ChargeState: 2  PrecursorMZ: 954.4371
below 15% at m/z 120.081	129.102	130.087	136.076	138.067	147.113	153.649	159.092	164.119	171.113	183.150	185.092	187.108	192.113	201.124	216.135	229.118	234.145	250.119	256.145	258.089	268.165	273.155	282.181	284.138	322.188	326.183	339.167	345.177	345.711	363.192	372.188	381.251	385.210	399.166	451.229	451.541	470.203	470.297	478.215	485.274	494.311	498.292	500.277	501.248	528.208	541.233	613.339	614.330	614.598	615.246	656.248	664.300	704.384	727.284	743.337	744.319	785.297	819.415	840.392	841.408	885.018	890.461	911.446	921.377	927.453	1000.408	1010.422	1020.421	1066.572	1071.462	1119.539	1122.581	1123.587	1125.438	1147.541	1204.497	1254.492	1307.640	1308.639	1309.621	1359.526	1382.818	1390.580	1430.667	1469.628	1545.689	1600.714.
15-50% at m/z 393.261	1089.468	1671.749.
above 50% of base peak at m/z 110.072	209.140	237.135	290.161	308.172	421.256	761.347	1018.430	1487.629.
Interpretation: HVALPWDAPC[Carbamidomethyl]PWDESK
Probability: 0.99
Elemental formula: C87H122N22O25S | Mass error: -4.0 ppm | Backbone bonds with an ion: 14 of 15 | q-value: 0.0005 | Protein match: Bifunctional purine biosynthetic protein ADE5,7 (ADE57, P07244) | Precursor neutral mass: 1906.860 Da | Order not shown by the fragments: H1-V2
Ion assignments: 147.113 [y(1)] | 234.145 [y(2)] | 363.192 [y(3)] | 478.215 [y(4)] | 664.300 [y(5)] | 761.347 [y(6)] | 921.377 [y(7)] | 1018.430 [y(8)] | 1089.468 [y(9)] | 1204.497 [y(10)] | 1390.580 [y(11)] | 1487.629 [y(12)] | 744.319 [y(12)++] | 1600.714 [y(13)] | 1671.749 [y(14)] | 237.135 [b(2)] | 308.172 [b(3)] | 421.256 [b(4)] | 704.384 [b(6)] | 819.415 [b(7)] | 890.461 [b(8)] | 1147.541 [b(10)] | 1430.667 [b(12)] | 1545.689 [b(13)] | 129.102 [y(1)-H2O] | 130.087 [y(1)-NH3] | 216.135 [y(2)-H2O] | 345.177 [y(3)-H2O] | 743.337 [y(6)-H2O] | 1071.462 [y(9)-H2O] | 1469.628 [y(12)-H2O] | 290.161 [b(3)-H2O] | 209.140 [a(2)] | 393.261 [a(4)] | 1119.539 [a(10)] | 171.113 [internal VA] | 256.145 [internal PW-CO] | 258.089 [internal PC[Carbamidomethyl]] | 282.181 [internal ALP] | 284.138 [internal PW] | 381.251 [internal VALP] | 399.166 [internal PWD] | 470.203 [internal PWDA] | 528.208 [internal PWDE] | 615.246 [internal PWDES] | 656.248 [internal PC[Carbamidomethyl]PWD] | 727.284 [internal PWDAPC[Carbamidomethyl]] | 785.297 [internal PC[Carbamidomethyl]PWDE] | 110.072 [Imm-H] | 159.092 [Imm-W]

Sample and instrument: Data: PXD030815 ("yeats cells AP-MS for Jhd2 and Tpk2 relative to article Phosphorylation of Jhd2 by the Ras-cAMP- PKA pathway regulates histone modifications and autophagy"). In terms of species, the sample is from Saccharomyces cerevisiae. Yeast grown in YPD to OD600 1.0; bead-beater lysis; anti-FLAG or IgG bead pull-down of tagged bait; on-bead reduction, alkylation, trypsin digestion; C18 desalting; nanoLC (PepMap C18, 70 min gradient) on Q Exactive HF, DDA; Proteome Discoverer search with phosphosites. The peptides come from proteins digested with trypsin. Instrument: Q Exactive HF (fragmentation by HCD).